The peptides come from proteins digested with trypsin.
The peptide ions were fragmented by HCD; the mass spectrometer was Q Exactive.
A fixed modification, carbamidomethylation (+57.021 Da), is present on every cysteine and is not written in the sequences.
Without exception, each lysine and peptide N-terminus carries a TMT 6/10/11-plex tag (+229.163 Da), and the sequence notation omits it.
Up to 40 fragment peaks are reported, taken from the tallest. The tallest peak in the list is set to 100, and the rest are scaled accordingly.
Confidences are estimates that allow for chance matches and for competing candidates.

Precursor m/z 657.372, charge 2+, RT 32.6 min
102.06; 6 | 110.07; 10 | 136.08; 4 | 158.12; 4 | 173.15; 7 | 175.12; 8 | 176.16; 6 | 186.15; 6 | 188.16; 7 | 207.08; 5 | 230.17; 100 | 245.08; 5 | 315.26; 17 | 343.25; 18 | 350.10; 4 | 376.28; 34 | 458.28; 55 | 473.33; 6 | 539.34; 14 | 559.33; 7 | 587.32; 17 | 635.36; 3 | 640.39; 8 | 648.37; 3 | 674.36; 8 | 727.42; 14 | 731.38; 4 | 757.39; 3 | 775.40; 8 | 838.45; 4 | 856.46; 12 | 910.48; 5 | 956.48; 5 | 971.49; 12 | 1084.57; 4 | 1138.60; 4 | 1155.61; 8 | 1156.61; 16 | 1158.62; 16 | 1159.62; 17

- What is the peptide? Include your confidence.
  #1 LDESTYK - very strong

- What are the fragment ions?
  y1 at 376.28, y2 at 539.34, y3 at 640.39, y4 at 727.42, y5 at 856.46, y6 at 971.49, b1 at 343.25, b2 at 458.28, b3 at 587.32, b4 at 674.36, b5 at 775.40, y5-H2O at 838.45, b5-H2O at 757.39, a1 at 315.26, a3 at 559.33, p-H2O^2 at 648.37, int(DE) at 245.08, imm(E) at 102.06, imm(Y) at 136.08, tag ion at 230.17

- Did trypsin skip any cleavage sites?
  There are none.